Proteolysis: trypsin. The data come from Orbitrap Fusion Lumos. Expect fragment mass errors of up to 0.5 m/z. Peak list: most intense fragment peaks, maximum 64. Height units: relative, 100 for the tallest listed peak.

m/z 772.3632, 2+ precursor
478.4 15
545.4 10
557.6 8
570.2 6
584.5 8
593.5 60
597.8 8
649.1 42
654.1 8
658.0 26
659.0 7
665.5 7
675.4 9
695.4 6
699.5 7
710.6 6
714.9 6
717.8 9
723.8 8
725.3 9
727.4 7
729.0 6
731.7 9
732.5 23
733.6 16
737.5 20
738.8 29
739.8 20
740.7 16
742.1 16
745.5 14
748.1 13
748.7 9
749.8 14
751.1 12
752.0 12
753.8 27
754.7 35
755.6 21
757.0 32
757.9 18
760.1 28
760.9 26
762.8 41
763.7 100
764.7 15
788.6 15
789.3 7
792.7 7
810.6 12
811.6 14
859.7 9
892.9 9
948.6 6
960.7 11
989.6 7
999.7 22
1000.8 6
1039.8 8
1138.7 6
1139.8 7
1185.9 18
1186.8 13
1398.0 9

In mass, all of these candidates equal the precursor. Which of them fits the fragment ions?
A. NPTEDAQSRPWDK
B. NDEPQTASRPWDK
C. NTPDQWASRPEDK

Choose B, NDEPQTASRPWDK. Ion matches (b and y): 7 for A, 12 for B and 5 for C.

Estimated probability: 98%
Explained peaks:
545.4 y4
788.6 y6
859.7 y7
960.7 y8
1185.9 y10
593.5 y10++
658.0 y11++
584.5 b5
999.7 b9
699.5 b12++
649.1 y11-H2O++
763.7 p-H2O++
1000.8 b9 13C
1186.8 y10 13C